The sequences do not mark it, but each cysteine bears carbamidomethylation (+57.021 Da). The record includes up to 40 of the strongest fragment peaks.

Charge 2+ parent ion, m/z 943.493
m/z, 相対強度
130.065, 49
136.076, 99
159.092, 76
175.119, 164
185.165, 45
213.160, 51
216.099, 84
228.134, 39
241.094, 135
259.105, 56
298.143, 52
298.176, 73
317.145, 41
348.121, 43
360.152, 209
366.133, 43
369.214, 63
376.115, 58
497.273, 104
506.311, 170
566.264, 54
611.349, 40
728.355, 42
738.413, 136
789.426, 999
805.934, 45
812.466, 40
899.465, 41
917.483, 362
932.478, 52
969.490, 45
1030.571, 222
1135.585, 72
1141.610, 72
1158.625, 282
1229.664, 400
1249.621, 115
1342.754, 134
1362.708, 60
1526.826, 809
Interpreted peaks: 175.119 (y1 +R), 506.311 (y4 +AFL), 789.426 (y7 +PAD), 917.483 (y8 +Q), 1030.571 (y9 +L), 1158.625 (y10 +Q), 1229.664 (y11 +A), 1342.754 (y12 +L), 1526.826 (y14 +PS), 259.105 (b2 +[Carbamyl]-SQ), 360.152 (b3 +T), 728.355 (b7), 969.490 (b9 +QL), 899.465 (y8-H2O), 1141.610 (y10-NH3), 805.934 (y15-NH3(2+)), 241.094 (b2-H2O), 298.176 (int(PSL)), 369.214 (int(PSLA)), 497.273 (int(PSLAQ))
Ranking:
#1 [Carbamyl]-SQTPSLAQLQPADAFLR, 85%
#2 something else, 15%
Theoretical neutral mass: 1884.9694 Da; Share of listed intensity explained: 78%; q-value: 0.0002; Protein: Glycine dehydrogenase (decarboxylating) 2 (gcvP2, Q9HTX7); Residues whose order the peaks leave open: S1-Q2, P4-S5, P11-D13, A14-L16

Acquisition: Biological source: Pseudomonas aeruginosa BWHPSA046. The proteins had been digested by trypsin. The instrument was Q Exactive Plus. Fragments with a clear isotope pattern were recalculated as singly charged ions.